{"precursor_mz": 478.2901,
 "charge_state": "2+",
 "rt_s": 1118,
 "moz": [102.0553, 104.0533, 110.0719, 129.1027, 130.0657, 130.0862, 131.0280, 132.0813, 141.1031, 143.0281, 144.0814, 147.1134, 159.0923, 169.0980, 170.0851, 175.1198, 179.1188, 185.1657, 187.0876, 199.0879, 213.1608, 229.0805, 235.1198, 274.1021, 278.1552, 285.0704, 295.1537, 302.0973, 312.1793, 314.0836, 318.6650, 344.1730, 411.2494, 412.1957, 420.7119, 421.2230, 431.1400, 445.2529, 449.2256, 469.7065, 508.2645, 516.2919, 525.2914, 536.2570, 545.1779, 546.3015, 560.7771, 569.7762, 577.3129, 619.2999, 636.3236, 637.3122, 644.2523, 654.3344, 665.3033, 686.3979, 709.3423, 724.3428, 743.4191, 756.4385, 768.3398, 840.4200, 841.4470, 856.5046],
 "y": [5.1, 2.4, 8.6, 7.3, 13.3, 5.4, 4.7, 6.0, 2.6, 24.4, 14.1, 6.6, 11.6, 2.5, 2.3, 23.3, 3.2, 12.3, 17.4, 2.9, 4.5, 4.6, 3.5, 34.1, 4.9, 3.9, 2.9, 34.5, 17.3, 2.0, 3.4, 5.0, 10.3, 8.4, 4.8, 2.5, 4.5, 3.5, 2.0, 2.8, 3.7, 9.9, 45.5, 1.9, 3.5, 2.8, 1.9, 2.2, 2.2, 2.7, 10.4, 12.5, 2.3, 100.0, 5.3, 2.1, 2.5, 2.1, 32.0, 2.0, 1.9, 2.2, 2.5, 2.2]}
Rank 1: VLGGIAAAGAR (confidence 99%)
Monoisotopic mass: 954.5611 Da | Mass error: +4.8 ppm | Source protein: 2-phosphosulfolactate phosphatase (SAMN02745219_02235, A0A1M6I7K4) | Precursor neutral mass: 954.566 Da
Peak labels: y1 = 175.1198 | a2 = 185.1657 | b2 = 213.1608 | y5 = 445.2529 | y6 = 516.2919 | y8 = 686.3979 | y9 = 743.4191 | y10 = 856.5046

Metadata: Organism(s): Desulfofundulus sp. TPOSR. Experimental condition: strain: TPOSR (DSM 110707); genome: GCF_011393055.1; material: cells; treatment: lactate (20 mM) as electron donor; time: mid-exponential phase. Peptides were produced with trypsin as the protease. Instrument: Orbitrap Exploris 480, HCD.